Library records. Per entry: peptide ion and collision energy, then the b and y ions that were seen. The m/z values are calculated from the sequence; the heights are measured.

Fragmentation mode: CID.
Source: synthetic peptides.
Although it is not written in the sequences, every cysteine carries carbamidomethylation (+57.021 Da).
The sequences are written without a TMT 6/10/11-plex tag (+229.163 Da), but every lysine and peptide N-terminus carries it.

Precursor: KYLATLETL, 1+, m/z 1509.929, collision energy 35
• 587.4281: I = 23 [b1]
• 750.4915: I = 24 [b2]
• 863.5755: I = 36 [b3]
• 934.6126: I = 43 [b4]
• 1035.6603: I = 43 [b5]
• 1148.7444: I = 42 [b6]
• 1277.7870: I = 100 [b7]
• 1378.8346: I = 48 [b8]

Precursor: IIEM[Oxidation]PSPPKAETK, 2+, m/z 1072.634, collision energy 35
• 343.2543: I = 15 [b1]
• 376.2757: I = 5 [y1]
• 456.3383: I = 19 [b2]
• 477.3234: I = 14 [y2]
• 566.3605: I = 1 [y6++]
• 585.3809: I = 61 [b3]
• 606.3660: I = 7 [y3]
• 614.8869: I = 13 [y7++]
• 658.4030: I = 2 [y8++]
• 677.4031: I = 9 [y4]
• 706.9293: I = 18 [y9++]
• 732.4163: I = 29 [b4]
• 734.4359: I = 2 [b9++]
• 780.4470: I = 11 [y10++]
• 829.4691: I = 1 [b5]
• 834.4758: I = 6 [b11++]
• 844.9683: I = 4 [y11++]
• 884.9996: I = 4 [b12++]
• 901.5103: I = 18 [y12++]
• 916.5011: I = 22 [b6]
• 1034.6610: I = 3 [y5]
• 1131.7137: I = 8 [y6]
• 1228.7666: I = 71 [y7]
• 1315.7986: I = 9 [y8]
• 1412.8513: I = 100 [y9]
• 1467.8645: I = 6 [b9]
• 1538.9016: I = 5 [b10]
• 1559.8867: I = 17 [y10]
• 1667.9442: I = 8 [b11]
• 1688.9293: I = 11 [y11]
• 1768.9919: I = 3 [b12]
• 1802.0134: I = 9 [y12]

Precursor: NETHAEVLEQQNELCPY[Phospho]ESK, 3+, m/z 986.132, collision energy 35
• 356.1848: I = 1 [b4++]
• 376.2757: I = 3 [y1]
• 456.2246: I = 3 [b6++]
• 463.3078: I = 4 [y2]
• 466.7200: I = 3 [y5++]
• 473.2557: I = 2 [b2]
• 505.7589: I = 6 [b7++]
• 546.7354: I = 5 [y6++]
• 562.3009: I = 2 [b8++]
• 574.3034: I = 3 [b3]
• 592.3503: I = 2 [y3]
• 626.8222: I = 4 [b9++]
• 690.8515: I = 4 [b10++]
• 711.3623: I = 3 [b4]
• 724.8201: I = 2 [y9++]
• 754.8807: I = 8 [b11++]
• 782.3994: I = 3 [b5]
• 788.8494: I = 2 [y10++]
• 811.9022: I = 11 [b12++]
• 835.3800: I = 3 [y4]
• 852.8787: I = 3 [y11++]
• 876.4235: I = 43 [b13++]
• 911.4420: I = 6 [b6]
• 917.4000: I = 2 [y12++]
• 932.4328: I = 100 [y5]
• 973.9421: I = 5 [y13++]
• 1010.5104: I = 8 [b7]
• 1012.9809: I = 40 [b15++]
• 1092.4634: I = 19 [y6]
• 1123.5945: I = 8 [b8]
• 1183.0221: I = 1 [b17++]
• 1205.5475: I = 10 [y7]
• 1247.5433: I = 3 [b18++]
• 1252.6371: I = 9 [b9]
• 1334.5901: I = 2 [y8]
• 1380.6957: I = 4 [b10]
• 1448.6331: I = 4 [y9]
• 1508.7543: I = 2 [b11]

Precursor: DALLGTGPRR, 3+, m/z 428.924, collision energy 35
• 175.1190: I = 21 [y1]
• 214.6400: I = 3 [y3++]
• 243.1508: I = 7 [y4++]
• 293.6746: I = 10 [y5++]
• 322.1854: I = 14 [y6++]
• 345.1971: I = 18 [b1]
• 378.7274: I = 9 [y7++]
• 416.2343: I = 26 [b2]
• 435.2694: I = 3 [y8++]
• 470.7880: I = 73 [y9++]
• 485.2943: I = 8 [y4]
• 529.3184: I = 100 [b3]
• 555.8271: I = 37 [b9++]
• 586.3420: I = 3 [y5]
• 642.4024: I = 25 [b4]
• 643.3634: I = 14 [y6]
• 699.4238: I = 17 [b5]
• 756.4475: I = 2 [y7]
• 800.4716: I = 3 [b6]
• 857.4930: I = 2 [b7]

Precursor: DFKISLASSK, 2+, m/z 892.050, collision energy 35
• 345.1971: I = 3 [b1]
• 376.2757: I = 5 [y1]
• 463.3078: I = 5 [y2]
• 492.2656: I = 2 [b2]
• 550.3398: I = 9 [y3]
• 581.8654: I = 1 [b6++]
• 617.3840: I = 2 [b7++]
• 621.3769: I = 10 [y4]
• 646.4211: I = 3 [y8++]
• 660.9000: I = 1 [b8++]
• 704.4160: I = 1 [b9++]
• 719.9553: I = 100 [y9++]
• 734.4610: I = 6 [y5]
• 821.4930: I = 22 [y6]
• 849.5234: I = 16 [b3]
• 934.5771: I = 14 [y7]
• 962.6075: I = 10 [b4]
• 1049.6395: I = 4 [b5]
• 1162.7236: I = 5 [b6]
• 1233.7607: I = 7 [b7]
• 1291.8350: I = 3 [y8]
• 1320.7927: I = 3 [b8]
• 1407.8248: I = 2 [b9]
• 1438.9033: I = 4 [y9]